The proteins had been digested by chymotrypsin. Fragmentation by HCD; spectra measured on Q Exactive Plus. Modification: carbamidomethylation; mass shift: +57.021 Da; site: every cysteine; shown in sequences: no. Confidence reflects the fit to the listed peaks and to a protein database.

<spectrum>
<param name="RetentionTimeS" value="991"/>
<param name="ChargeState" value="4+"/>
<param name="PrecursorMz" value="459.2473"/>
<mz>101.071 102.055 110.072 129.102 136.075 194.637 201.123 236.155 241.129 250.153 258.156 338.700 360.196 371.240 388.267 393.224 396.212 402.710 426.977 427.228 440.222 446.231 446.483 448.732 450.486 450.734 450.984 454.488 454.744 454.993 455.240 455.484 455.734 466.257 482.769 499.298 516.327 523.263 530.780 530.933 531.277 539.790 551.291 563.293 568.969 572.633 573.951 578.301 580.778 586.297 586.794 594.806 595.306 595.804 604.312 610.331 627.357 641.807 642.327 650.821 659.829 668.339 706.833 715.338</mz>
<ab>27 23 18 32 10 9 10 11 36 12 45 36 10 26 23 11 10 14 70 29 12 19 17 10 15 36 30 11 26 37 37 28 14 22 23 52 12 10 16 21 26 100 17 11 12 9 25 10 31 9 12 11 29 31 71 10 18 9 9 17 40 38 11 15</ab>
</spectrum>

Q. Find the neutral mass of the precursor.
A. 1832.960 Da, where the mass equals 4 times (m/z − 1.00728).

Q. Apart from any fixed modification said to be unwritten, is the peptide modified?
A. The answer is no.

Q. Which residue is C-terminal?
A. Phenylalanine, symbol F.

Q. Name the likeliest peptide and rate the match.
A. TRLQQENERKGTARF
Estimated confidence: 0.99

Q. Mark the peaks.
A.
ion	m/z
y3	393.224
y5	551.291
y8 2+	482.769
y9 2+	539.790
y9 3+	360.196
y10 2+	604.312
y11 2+	668.339
b2	258.156
b3	371.240
b4	499.298
b4 2+	250.153
b5	627.357
b9 2+	578.301
y9-H2O 2+	530.780
y9-NH3 2+	531.277
y10-H2O 2+	595.306
y10-NH3 2+	595.804
y11-NH3 2+	659.829
b2-NH3	241.129
b5-NH3	610.331
precursor-H2O 4+	454.744
precursor-NH3 4+	454.993
imm(Q)	101.071
imm(E)	102.055
precursor-NH3 4+ 13C	455.240

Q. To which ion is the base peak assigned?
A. At m/z 539.790: y9 2+, corresponding to the last 9 residues (NERKGTARF), charge 2+.